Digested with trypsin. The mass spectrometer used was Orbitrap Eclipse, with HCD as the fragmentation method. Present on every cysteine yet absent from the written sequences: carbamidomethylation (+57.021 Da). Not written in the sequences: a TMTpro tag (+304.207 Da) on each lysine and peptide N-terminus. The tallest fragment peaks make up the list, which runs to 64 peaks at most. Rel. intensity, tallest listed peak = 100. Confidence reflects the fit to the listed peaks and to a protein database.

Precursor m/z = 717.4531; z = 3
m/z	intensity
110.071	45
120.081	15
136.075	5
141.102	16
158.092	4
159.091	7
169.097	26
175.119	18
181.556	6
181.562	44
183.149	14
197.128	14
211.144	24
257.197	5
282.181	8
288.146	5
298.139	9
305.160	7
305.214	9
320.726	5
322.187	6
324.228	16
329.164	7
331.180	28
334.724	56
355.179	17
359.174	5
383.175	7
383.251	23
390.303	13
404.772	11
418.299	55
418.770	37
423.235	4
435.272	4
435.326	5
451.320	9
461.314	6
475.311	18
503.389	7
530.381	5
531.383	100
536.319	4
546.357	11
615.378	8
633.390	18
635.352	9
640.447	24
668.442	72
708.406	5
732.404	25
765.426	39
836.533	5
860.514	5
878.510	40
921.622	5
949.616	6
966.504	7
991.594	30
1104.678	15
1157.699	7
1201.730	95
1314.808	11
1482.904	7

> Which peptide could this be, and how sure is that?
  LLHPALPLLLGATLTFR | 99%

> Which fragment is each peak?
m/z 175.12: y1 +R
m/z 322.19: y2 +F
m/z 423.24: y3 +T
m/z 536.32: y4 +L
m/z 708.41: y6 +AT
m/z 765.43: y7 +G
m/z 878.51: y8 +L
m/z 991.59: y9 +L
m/z 1104.68: y10 +L
m/z 1201.73: y11 +P
m/z 1314.81: y12 +L
m/z 1482.90: y14 +PA
m/z 418.30: b1 +L
m/z 531.38: b2 +L
m/z 668.44: b3 +H
m/z 334.72: b3++
m/z 383.25: b4++ +P
m/z 836.53: b5 +A
m/z 418.77: b5++
m/z 949.62: b6 +L
m/z 475.31: b6++
m/z 158.09: y1-NH3
m/z 305.16: y2-NH3
m/z 390.30: a1
m/z 503.39: a2
m/z 640.45: a3
m/z 921.62: a6
m/z 141.10: internal PA-CO
m/z 169.10: internal PA
m/z 183.15: internal LP-CO
m/z 211.14: internal LP
m/z 282.18: internal PAL
m/z 324.23: internal LPL
m/z 110.07: H immonium
m/z 120.08: F immonium
m/z 305.21: whole tag

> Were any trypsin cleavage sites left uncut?
No.

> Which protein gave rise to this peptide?
TLC domain-containing protein 1 (TLCD1, Q96CP7), residues 4 to 20.

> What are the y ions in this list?
y1, y2, y3, y4, y6, y7, y8, y9, y10, y11, y12 and y14.